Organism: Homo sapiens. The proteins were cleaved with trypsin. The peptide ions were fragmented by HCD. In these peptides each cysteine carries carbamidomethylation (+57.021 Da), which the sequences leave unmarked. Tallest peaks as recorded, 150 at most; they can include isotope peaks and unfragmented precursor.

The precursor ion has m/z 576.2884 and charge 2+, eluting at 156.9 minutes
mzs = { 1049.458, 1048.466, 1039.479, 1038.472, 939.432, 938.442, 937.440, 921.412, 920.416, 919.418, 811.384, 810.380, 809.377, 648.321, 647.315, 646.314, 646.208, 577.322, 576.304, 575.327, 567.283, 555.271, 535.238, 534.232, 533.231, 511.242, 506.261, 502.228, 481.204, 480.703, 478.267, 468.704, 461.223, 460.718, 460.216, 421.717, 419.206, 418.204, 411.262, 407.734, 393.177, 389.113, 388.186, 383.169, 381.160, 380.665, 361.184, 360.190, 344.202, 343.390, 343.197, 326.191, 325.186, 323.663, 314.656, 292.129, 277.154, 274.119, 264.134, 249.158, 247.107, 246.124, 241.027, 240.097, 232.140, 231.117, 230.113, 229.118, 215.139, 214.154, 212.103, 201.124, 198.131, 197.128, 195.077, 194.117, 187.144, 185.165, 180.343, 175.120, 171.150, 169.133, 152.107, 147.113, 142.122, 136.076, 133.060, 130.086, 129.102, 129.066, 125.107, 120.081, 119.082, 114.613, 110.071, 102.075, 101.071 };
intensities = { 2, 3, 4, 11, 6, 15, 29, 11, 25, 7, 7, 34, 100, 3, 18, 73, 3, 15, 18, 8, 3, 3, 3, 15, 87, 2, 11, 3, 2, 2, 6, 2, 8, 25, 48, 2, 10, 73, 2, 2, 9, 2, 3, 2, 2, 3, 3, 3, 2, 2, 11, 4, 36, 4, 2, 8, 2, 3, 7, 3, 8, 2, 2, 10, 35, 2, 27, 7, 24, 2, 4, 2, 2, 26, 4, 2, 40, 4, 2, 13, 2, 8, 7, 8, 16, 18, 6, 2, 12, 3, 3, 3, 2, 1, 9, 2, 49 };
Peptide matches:
* LTQYIDGQ[Deamidated]GR, probability 99%
Modifications: deamidation on Q8; Chemical formula: C49H78N14O18; Precursor error: +0.3 ppm; Intensity explained: 82%; Observed mass: 1150.562 Da
Fragment annotation: 101.071 immonium Q; 102.075 immonium Q iso1; 136.076 immonium Y; 175.120 y1; 187.144 a2; 197.128 b2-H2O; 198.131 b2-H2O iso1; 201.124 internal ID-CO; 212.103 internal TQ-H2O; 215.139 b2; 229.118 internal ID; 230.113 internal TQ; 231.117 internal TQ iso1; 232.140 y2; 249.158 internal YI-CO; 264.134 internal QY-CO; 277.154 internal YI; 292.129 internal QY; 314.656 y6-H2O++; 323.663 y6++; 325.186 b3-H2O; 326.191 b3-H2O iso1; 343.197 b3; 344.202 b3 iso1; 361.184 y3; 393.177 internal TQY; 418.204 y4; 419.206 y4 iso1; 460.216 y8-H2O++; 460.718 y8-H2O++ iso1; 461.223 y8-H2O++ iso2; 478.267 a4; 506.261 b4; 533.231 y5; 534.232 y5 iso1; 535.238 y5 iso2; 567.283 precursor-H2O++; 646.314 y6; 647.315 y6 iso1; 648.321 y6 iso2; 809.377 y7; 810.380 y7 iso1; 811.384 y7 iso2; 919.418 y8-H2O; 920.416 y8-NH3; 921.412 y8-NH3 iso1; 937.440 y8; 938.442 y8 iso1; 1038.472 y9; 1039.479 y9 iso1